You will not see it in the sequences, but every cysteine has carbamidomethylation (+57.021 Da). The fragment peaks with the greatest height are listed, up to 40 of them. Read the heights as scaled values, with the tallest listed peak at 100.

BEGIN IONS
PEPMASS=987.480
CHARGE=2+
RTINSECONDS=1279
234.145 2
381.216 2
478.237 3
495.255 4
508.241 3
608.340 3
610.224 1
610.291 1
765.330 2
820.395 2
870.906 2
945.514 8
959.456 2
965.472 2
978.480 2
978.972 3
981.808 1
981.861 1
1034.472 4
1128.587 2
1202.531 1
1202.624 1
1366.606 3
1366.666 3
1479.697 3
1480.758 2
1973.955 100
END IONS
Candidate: GYMRPETAQGQFLNFSK (0.90)
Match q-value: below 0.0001; Neutral mass: 1972.945 Da
Labelled peaks: 1973.955 prec+; 495.255 y4+; 1034.472 b9+; 478.237 y4-NH3+; 508.241 b4+; 978.972 prec-NH3++; 1366.606 b12+; 1479.697 b13+; 608.340 y5+; 234.145 y2+; 381.216 y3+; 870.906 b15++; 978.480 prec-H2O++; 610.291 b11++; 1202.531 b11-NH3+

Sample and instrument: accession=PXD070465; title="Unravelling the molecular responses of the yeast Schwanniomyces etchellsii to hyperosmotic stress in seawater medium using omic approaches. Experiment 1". The sample: organism: Schwanniomyces etchellsii; strain: CECT 11406; material: yeast cells. Proteins were digested with trypsin. The peptides were measured on TripleTOF 6600+.